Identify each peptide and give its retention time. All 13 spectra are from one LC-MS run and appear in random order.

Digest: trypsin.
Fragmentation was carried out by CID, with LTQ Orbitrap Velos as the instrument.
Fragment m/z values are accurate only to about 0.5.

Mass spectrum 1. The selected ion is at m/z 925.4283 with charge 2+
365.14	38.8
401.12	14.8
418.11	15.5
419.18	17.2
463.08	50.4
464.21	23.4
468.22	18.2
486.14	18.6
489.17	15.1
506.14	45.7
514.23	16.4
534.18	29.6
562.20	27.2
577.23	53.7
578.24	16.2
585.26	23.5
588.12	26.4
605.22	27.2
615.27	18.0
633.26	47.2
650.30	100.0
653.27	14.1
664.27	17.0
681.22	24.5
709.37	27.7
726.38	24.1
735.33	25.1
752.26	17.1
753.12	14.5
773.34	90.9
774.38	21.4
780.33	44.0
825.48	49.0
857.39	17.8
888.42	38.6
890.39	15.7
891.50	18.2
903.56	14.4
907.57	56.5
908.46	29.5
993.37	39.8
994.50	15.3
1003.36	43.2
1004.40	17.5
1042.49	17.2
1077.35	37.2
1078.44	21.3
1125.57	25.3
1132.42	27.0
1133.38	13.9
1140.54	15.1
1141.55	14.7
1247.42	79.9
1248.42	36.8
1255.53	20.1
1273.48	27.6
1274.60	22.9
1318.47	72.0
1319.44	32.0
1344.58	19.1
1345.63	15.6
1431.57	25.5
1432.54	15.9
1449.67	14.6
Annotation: y4 506.14, y5 +A 577.23, y7 +PV 773.34, y8 +D 888.42, y9 +D 1003.36, y10 +E 1132.42, y11 +D 1247.42, y12 +A 1318.47, y15++ +FAL 825.48, b10 1077.35, b12 +PV 1273.48, b13 +A 1344.58, y4-NH3 489.17, b5-H2O 514.23, b6-H2O 585.26, b12-H2O 1255.53, b4-H2O or y3-H2O 401.12, b4 or y3 419.18, y13 or b14 1431.57, y5 13C 578.24, y7 13C 774.38, y9 13C 1004.40, b10 13C 1078.44, y10 13C 1133.38, y11 13C 1248.42, b12 13C 1274.60, y12 13C 1319.44, b13 13C 1345.63
Assignment: TVFALADEDDPVASDER
ID confidence: 99%
Other contenders: none in contention
RT (min): 61.4

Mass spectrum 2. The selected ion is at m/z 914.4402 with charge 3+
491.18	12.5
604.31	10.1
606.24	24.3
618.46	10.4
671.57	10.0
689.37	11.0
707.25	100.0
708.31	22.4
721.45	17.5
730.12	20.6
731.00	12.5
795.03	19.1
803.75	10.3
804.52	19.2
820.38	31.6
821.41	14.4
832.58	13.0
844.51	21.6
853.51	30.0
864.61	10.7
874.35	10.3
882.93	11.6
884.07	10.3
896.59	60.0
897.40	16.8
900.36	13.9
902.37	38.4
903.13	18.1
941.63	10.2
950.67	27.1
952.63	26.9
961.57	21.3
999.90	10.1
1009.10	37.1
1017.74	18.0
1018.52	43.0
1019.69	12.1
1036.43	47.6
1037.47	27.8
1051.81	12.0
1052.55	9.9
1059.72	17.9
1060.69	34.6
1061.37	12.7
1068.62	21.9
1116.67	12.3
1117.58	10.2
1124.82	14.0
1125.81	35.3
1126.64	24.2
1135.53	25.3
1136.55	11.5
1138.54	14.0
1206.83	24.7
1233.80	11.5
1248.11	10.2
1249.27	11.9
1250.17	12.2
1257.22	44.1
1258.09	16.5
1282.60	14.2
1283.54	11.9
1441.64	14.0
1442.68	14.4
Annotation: y4 491.18, y5 +D 606.24, y6 +T 707.25, y7 +L 820.38, y9 +DT 1036.43, y10 +V 1135.53, y11 +F 1282.60, y18++ 950.67, y20++ +GY 1060.69, y22++ +YE 1206.83, y23++ +T 1257.22, b16++ 853.51, b18++ +DT 961.57, b20++ +LT 1068.62, b21++ +D 1125.81, b23++ +NT 1233.80, b14-H2O 1441.64, b14-H2O++ 721.45, b15-H2O++ 795.03, b16-H2O++ 844.51, b18-H2O++ 952.63, b19-H2O++ 1009.10, y6 13C 708.31, y7 13C 821.41, y9 13C 1037.47, y10 13C 1136.55, y11 13C 1283.54, b14-H2O 13C 1442.68
Assignment: EVTYEGYGPHGVAVFVDTLTDNTTR
ID confidence: 99%
Other contenders: none in contention
RT (min): 75.0

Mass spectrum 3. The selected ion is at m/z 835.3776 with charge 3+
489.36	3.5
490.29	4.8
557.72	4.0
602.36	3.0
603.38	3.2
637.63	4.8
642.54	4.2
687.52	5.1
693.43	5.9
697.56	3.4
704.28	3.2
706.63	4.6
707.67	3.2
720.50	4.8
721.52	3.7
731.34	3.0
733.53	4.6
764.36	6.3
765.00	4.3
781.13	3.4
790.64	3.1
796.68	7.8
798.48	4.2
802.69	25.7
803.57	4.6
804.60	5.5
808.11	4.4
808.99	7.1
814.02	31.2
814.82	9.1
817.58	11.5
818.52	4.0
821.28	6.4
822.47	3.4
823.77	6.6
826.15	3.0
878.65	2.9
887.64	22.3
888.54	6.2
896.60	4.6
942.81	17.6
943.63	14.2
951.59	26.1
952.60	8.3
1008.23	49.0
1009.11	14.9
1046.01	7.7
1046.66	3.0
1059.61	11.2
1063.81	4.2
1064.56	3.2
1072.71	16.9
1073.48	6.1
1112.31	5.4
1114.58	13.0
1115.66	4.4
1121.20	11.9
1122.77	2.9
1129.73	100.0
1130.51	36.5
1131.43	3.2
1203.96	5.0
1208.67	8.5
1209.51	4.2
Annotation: y4 489.36, y6 +MI 733.53, y7 +Y 896.60, y8 +Y 1059.61, y12++ 764.36, y14++ +DM 887.64, y15++ +Q 951.59, y16++ +L 1008.23, y17++ +E 1072.71, y18++ +N 1129.73, y19+++ +M[Oxidation] 802.69, b4 490.29, b5 +L 603.38, b6 +Q 731.34
Assignment: VM[Oxidation]NELQDMDESHYYMITQLK
ID confidence: 99%
Other contenders: none in contention
RT (min): 61.2

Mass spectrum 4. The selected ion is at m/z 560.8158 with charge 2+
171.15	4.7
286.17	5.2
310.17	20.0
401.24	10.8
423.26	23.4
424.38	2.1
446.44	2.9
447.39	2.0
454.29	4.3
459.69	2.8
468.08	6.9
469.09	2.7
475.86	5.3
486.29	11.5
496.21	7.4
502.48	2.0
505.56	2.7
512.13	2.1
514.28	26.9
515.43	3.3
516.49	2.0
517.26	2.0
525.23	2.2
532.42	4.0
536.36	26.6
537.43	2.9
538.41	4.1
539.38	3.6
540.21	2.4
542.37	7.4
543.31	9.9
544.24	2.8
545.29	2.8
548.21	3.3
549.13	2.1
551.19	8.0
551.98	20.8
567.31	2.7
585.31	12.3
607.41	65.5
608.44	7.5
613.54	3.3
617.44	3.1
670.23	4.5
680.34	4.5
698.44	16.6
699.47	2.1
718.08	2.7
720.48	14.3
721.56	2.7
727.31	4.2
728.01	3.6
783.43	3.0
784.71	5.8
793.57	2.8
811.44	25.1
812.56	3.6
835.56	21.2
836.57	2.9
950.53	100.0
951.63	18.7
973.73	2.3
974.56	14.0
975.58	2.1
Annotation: y2 +YK 310.17, y3 +L 423.26, y4 +L 536.36, y5 +A 607.41, y6 +I 720.48, y7 +D 835.56, y8 +D 950.53, y8++ 475.86, y9++ +I 532.42, b2 +GI 171.15, b3 +D 286.17, b4 +D 401.24, b5 +I 514.28, b6 +A 585.31, b7 +L 698.44, b8 +L 811.44, b9 +Y 974.56, b5-H2O 496.21, b6-H2O 567.31, b7-H2O 680.34, b8-H2O 793.57, a5 486.29, p-H2O++ 551.98, y3 13C 424.38, b5 13C 515.43, y4 13C 537.43, y5 13C 608.44, b7 13C 699.47, y6 13C 721.56, b8 13C 812.56, y7 13C 836.57, y8 13C 951.63, b9 13C 975.58
Assignment: GIDDIALLYK
ID confidence: 99%
Other contenders: none in contention
RT (min): 67.0

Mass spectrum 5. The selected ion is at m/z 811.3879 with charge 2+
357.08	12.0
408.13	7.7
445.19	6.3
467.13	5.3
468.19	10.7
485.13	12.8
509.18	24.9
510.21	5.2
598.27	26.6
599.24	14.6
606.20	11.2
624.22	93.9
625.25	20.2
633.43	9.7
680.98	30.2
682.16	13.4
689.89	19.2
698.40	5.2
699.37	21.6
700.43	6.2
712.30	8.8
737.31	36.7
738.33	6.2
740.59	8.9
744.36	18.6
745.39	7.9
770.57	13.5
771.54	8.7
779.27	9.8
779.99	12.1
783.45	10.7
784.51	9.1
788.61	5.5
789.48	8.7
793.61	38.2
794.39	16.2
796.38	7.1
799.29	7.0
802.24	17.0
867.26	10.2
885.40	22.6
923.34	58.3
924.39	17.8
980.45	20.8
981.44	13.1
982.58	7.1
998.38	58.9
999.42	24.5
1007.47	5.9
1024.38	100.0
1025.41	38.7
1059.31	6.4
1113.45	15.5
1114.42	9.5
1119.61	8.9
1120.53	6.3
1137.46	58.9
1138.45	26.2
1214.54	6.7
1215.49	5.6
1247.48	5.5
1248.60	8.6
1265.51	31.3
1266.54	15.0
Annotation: y3 +M[Oxidation]NK 408.13, y4 +T 509.18, y5 +D 624.22, y6 +I 737.31, y8 +DA 923.34, y9 +T 1024.38, y10 +L 1137.46, y11 +Q 1265.51, y11++ 633.43, y12++ +I 689.89, b4 357.08, b5 +Q 485.13, b6 +L 598.27, b7 +T 699.37, b9 +DA 885.40, b10 +I 998.38, b11 +D 1113.45, b12 +T 1214.54, y5-H2O 606.20, y9-NH3 1007.47, y11-H2O 1247.48, y12-H2O++ 680.98, b5-H2O 467.13, b5-NH3 468.19, b8-H2O 796.38, b9-H2O 867.26, b10-H2O 980.45, p-H2O++ 802.24, y4 13C 510.21, y5 13C 625.25, b7 13C 700.43, y6 13C 738.33, y8 13C 924.39, b10 13C 999.42, y9 13C 1025.41, b11 13C 1114.42, y10 13C 1138.45, b12 13C 1215.49, y11 13C 1266.54
Assignment: GGEIQLTDAIDTM[Oxidation]NK
ID confidence: 99%
Other contenders: none in contention
RT (min): 51.3

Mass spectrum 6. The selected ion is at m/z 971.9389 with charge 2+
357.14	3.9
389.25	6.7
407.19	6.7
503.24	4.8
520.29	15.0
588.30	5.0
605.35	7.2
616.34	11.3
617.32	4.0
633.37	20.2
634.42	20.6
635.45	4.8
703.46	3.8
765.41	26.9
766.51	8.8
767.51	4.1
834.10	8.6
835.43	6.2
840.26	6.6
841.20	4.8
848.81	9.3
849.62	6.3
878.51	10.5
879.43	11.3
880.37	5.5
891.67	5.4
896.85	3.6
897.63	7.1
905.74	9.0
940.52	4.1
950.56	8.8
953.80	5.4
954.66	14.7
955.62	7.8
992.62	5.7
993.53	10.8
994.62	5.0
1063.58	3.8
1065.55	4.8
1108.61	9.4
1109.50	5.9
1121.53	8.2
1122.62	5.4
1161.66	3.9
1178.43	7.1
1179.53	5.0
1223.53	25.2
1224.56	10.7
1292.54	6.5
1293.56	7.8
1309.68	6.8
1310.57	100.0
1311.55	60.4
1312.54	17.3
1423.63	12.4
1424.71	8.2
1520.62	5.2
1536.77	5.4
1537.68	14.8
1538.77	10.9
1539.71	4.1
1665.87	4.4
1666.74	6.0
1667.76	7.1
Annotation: y3 +EMK 407.19, y5 +NL 634.42, y6 +M 765.41, y7 +I 878.51, y8 +D 993.53, y9 +D 1108.61, y10 +D 1223.53, y11 +S 1310.57, y13 +NI 1537.68, y14 +E 1666.74, y14++ 834.10, b5 633.37, b7 +SD 835.43, b8 +D 950.56, b9 +D 1065.55, b10 +I 1178.43, b11 +M 1309.68, b13 +NL 1536.77, b14 +E 1665.87, y11-NH3 1293.56, y13-NH3 1520.62, b4-NH3 503.24, b6-NH3 703.46, b10-NH3 1161.66, a5 605.35, b4 or y4 520.29, b5-NH3 or y5-H2O 616.34, b12 or y12 1423.63, y5 13C 635.45, y6 13C 766.51, y8 13C 994.62, y9 13C 1109.50, b10 13C 1179.53, y10 13C 1224.56, y11 13C 1311.55, y13 13C 1538.77, y14 13C 1667.76
Assignment: YIENISDDDIMNLEMK
ID confidence: 99%
Other contenders: none in contention
RT (min): 70.4

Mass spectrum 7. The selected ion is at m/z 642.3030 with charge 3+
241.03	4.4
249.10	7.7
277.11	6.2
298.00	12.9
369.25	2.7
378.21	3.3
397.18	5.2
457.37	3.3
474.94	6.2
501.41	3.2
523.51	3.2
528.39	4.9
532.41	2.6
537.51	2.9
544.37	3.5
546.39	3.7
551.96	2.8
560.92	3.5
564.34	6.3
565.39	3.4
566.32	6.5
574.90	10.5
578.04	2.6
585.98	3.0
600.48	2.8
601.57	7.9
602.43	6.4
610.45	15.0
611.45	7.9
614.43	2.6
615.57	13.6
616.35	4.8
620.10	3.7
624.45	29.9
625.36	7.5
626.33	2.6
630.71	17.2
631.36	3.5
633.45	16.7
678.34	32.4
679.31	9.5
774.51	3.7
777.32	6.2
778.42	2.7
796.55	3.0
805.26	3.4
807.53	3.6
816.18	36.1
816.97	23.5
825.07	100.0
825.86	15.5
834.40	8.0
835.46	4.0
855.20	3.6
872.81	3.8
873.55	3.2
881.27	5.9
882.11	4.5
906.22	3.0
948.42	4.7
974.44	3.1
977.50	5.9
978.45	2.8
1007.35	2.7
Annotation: y4 378.21, y5 +W 564.34, y6 +N 678.34, y7 +V 777.32, y8 +G 834.40, y9 +N 948.42, y16++ 796.55, y17++ +G 825.07, b2 +YL 277.11, b10 977.50, b13++ +NGV 624.45, b12++ or y11-H2O++ 574.90, b13-H2O++ or b6 615.57, y6 13C 679.31, y7 13C 778.42, y8 13C 835.46, b10 13C 978.45
Assignment: YLGGSHGSFANGVNWSSGK
ID confidence: 99%
Other contenders: none in contention
RT (min): 41.6

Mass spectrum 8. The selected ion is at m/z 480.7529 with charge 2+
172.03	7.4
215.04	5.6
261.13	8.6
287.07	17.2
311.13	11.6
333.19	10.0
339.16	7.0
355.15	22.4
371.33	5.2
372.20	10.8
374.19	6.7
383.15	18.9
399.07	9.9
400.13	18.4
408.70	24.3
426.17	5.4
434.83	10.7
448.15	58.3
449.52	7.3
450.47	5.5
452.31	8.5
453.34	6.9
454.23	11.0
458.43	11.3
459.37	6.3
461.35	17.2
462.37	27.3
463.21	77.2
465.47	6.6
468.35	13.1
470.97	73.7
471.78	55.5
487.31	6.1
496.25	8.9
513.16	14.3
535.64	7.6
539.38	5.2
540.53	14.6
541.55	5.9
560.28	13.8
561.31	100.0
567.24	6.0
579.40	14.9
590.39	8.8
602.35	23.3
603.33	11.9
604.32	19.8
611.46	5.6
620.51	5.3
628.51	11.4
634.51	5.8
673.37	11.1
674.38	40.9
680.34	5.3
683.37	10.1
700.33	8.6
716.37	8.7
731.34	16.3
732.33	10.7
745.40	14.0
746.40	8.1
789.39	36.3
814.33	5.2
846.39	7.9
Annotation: y3 +SVK 333.19, y4 +D 448.15, y5 +I 561.31, y6 +L 674.38, y7 +D 789.39, y8++ +N 452.31, b2 +GN 172.03, b3 +D 287.07, b4 +L 400.13, b5 +I 513.16, b8 +DSV 814.33, b4-NH3 383.15, b5-NH3 496.25
Assignment: GNDLIDSVK
ID confidence: 99%
Other contenders: none in contention
RT (min): 41.7

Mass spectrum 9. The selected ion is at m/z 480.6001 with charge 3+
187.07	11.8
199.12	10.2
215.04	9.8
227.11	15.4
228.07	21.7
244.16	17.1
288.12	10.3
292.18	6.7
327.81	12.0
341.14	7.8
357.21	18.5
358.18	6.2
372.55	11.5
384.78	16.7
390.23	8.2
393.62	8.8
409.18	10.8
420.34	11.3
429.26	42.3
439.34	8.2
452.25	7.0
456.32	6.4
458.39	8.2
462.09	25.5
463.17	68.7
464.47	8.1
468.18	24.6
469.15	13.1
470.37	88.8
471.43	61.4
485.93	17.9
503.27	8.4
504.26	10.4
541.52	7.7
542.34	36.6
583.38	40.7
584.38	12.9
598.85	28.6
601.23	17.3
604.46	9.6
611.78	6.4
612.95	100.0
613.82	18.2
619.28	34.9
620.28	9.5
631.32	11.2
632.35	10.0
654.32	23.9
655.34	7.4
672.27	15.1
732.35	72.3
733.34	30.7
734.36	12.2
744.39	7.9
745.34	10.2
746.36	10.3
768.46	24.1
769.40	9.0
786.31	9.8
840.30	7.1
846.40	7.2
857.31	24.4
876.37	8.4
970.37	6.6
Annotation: y2 +PK 244.16, y3 +I 357.21, y4 +L 470.37, y5 +I 583.38, y5++ 292.18, y6 +A 654.32, y7 +N 768.46, b4 358.18, b6 +QD 601.23, b7 +A 672.27, b8 +N 786.31, b8++ 393.62, b9 +A 857.31, b9++ 429.26, b10 +I 970.37, b10++ 485.93, b12++ +LI 598.85, y2-NH3 227.11, y4-H2O 452.25, b4-NH3 341.14, b5-H2O 468.18, b9-NH3 840.30, y6++ or b7-H2O++ 327.81, y7++ or b8-H2O++ 384.78, y8++ or b9-H2O++ 420.34, y5 13C 584.38, y6 13C 655.34, y7 13C 769.40
Assignment: TGQAQDANAILIPK
ID confidence: 99%
Other contenders: none in contention
RT (min): 43.1

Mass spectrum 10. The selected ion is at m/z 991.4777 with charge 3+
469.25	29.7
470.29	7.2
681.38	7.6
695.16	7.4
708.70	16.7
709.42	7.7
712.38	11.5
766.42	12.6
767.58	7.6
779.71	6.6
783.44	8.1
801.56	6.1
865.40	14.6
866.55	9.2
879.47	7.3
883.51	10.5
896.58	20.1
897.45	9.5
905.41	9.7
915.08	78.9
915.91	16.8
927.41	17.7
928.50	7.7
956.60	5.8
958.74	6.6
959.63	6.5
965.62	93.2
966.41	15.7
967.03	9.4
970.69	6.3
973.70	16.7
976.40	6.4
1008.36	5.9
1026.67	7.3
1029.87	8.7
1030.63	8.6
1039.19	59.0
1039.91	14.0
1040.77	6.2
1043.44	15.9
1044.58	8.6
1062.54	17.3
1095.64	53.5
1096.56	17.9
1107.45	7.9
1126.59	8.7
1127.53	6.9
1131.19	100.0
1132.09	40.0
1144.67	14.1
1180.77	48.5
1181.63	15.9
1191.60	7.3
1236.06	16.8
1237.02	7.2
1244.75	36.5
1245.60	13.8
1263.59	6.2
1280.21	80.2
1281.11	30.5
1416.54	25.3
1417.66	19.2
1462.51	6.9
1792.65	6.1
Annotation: y5 469.25, y7 +PD 681.38, y9 +SH 905.41, y14 1416.54, y14++ 708.70, y18++ 915.08, y19++ +T 965.62, y20++ +F 1039.19, y21++ +L 1095.64, y22++ +A 1131.19, y23++ +V 1180.77, y24++ +Q 1244.75, y25++ +A 1280.21, y28+++ +SNI 958.74, b7 712.38, b8 +A 783.44, b9 +L 896.58, b10 +F 1043.44, b11 +T 1144.67, y19-H2O++ 956.60, y20-H2O++ 1029.87, b9-NH3 879.47, b11-H2O 1126.59, y15++ or b8-NH3 766.42, y24-NH3++ or y24-H2O++ 1236.06, y5 13C 470.29, b9 13C 897.45, b10 13C 1044.58, y14 13C 1417.66
Assignment: VSNIAQVALFTPEADPSPDDSHPDPGPAK
ID confidence: 99%
Other contenders: none in contention
RT (min): 62.5

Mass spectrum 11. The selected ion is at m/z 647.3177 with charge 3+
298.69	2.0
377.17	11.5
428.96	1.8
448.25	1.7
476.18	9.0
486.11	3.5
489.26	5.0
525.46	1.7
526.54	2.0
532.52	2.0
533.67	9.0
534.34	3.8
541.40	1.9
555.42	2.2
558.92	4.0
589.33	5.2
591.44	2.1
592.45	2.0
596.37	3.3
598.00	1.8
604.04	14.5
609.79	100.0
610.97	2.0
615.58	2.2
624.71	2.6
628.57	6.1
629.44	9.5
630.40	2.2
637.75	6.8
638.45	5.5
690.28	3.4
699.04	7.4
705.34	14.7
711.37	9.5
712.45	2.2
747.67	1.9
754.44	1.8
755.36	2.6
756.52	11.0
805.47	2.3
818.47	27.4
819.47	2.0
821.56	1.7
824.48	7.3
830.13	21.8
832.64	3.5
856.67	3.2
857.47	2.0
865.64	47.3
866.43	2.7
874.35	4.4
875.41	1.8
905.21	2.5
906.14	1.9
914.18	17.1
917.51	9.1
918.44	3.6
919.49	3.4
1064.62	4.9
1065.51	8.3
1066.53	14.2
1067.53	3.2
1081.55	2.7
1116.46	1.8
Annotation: y5 596.37, y5++ 298.69, y6 +D 711.37, y7 +L 824.48, y9 +NQ 1066.53, y9++ 533.67, y10++ +D 591.44, y12++ +NT 699.04, y13++ +D 756.52, y14++ +F 830.13, y15++ +A 865.64, y16++ +P 914.18, y16+++ 609.79, b8 874.35, b10 +NQ 1116.46, b10++ 558.92, y6 13C 712.45, b8 13C 875.41, y9 13C 1067.53
Assignment: LPAFDNTDNQLDSAYKK
ID confidence: 99%
Other contenders: none in contention
RT (min): 46.8

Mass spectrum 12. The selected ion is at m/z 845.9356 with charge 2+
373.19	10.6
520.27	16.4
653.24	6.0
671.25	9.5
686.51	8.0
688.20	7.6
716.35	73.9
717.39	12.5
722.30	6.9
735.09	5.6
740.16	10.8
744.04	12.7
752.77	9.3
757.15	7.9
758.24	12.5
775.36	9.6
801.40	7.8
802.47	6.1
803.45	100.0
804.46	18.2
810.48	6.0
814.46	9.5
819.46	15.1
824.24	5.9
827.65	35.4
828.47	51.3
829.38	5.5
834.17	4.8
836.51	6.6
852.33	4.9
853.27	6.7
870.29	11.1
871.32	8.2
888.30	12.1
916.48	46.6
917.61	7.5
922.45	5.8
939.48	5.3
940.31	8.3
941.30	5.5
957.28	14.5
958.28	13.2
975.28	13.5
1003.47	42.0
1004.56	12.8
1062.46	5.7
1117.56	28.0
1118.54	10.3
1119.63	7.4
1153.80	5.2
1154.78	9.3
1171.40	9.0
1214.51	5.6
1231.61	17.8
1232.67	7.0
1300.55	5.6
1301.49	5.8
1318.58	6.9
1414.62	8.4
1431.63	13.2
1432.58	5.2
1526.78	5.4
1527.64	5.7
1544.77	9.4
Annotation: y3 +IIK 373.19, y4 +F 520.27, y6 +PV 716.35, y7 +S 803.45, y8 +L 916.48, y9 +S 1003.47, y10 +N 1117.56, y11 +N 1231.61, y14++ +DGT 752.77, y15++ +D 810.48, b7 688.20, b9 +SL 888.30, b10 +S 975.28, b12 +PV 1171.40, b13 +F 1318.58, b14 +I 1431.63, b15 +I 1544.77, y11-NH3 1214.51, y13-H2O++ 686.51, y14-H2O++ 744.04, y15-H2O++ 801.40, b7-NH3 671.25, b8-H2O 757.15, b8-NH3 758.24, b9-H2O 870.29, b10-H2O 957.28, b13-H2O 1300.55, b13-NH3 1301.49, b14-NH3 1414.62, b15-H2O 1526.78, b15-NH3 1527.64, y6 13C 717.39, y7 13C 804.46, y8 13C 917.61, y9 13C 1004.56, y10 13C 1118.54, y11 13C 1232.67, b14 13C 1432.58
Assignment: ADDGTNNSLSPVFIIK
ID confidence: 99%
Other contenders: none in contention
RT (min): 68.0

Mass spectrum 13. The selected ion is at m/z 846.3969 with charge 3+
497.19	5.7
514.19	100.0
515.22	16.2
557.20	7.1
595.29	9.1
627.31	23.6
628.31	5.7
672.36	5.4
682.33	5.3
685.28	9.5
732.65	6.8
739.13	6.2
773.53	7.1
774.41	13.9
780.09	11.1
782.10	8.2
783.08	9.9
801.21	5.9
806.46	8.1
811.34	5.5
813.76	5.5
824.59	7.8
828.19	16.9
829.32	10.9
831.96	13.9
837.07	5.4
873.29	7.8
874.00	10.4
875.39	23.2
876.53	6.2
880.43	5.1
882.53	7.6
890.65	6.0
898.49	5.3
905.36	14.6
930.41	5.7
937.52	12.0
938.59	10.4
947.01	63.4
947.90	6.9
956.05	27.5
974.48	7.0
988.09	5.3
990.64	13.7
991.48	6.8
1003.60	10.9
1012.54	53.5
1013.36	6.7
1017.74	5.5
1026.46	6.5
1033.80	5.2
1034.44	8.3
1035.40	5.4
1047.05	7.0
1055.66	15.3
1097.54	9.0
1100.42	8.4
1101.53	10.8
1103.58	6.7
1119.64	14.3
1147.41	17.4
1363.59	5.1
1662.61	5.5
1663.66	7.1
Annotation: y4 514.19, y5 +I 627.31, y6 +M[Oxidation] 774.41, y7 +T 875.39, y8 +V 974.48, y9 +E 1103.58, y15++ 898.49, y18++ +EQG 1055.66, y19++ +Q 1119.64, b5 557.20, b6 +Q 685.28, b8 +GY 905.36, b9 +E 1034.44, b10 +L 1147.41, b12 +DT 1363.59, b12++ 682.33, b15 +AEV 1662.61, b15++ 831.96, b16++ +T 882.53, b17++ +M[Oxidation] 956.05, b18++ +I 1012.54, y4-NH3 497.19, b17-H2O++ 947.01, b18-H2O++ 1003.60, y4 13C 515.22, y5 13C 628.31, y7 13C 876.53, b9 13C 1035.40
Assignment: DALQEQGYELDTAEVTM[Oxidation]IPQNR
ID confidence: 99%
Other contenders: none in contention
RT (min): 65.1